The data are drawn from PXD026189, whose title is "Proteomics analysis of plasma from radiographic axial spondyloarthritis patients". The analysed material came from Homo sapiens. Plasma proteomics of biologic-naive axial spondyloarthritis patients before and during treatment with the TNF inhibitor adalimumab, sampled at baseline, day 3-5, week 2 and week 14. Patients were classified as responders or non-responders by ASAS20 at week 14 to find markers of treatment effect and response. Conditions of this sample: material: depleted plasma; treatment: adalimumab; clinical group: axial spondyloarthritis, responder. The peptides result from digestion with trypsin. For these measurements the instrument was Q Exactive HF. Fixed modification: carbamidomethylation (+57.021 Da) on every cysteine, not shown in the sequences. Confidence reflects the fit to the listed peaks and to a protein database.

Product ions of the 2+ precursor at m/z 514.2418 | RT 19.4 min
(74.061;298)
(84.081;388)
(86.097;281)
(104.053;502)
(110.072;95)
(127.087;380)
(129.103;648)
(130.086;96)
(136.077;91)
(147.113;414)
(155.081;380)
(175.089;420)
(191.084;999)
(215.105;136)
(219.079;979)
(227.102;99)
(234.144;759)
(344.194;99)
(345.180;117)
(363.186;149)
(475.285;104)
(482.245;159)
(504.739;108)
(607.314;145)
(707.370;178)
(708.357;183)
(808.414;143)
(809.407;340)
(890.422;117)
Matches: {"M[+15.9949]ATTMIQ[+0.9840]SK": "98%"}
Modifications: oxidation on M1 and deamidation on Q7
Calculated mass: 1026.4726 Da
Precursor mass error: -3.4 ppm
Intensity explained: 78%
Bond coverage: 6 of 8
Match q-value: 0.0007
Residues the ladder does not order: M1-A2, M5-I6
Peak identities: {"147.113": "y1", "234.144": "y2", "363.186": "y3", "607.314": "y5", "708.357": "y6", "809.407": "y7", "219.079": "b2", "129.103": "y1-H2O", "130.086": "y1-NH3", "345.180": "y3-H2O", "155.081": "b2-CH4SO", "191.084": "a2", "482.245": "precursor-CH4SO^2", "74.061": "immonium T", "84.081": "immonium K-NH3", "86.097": "immonium L/I", "104.053": "immonium M"}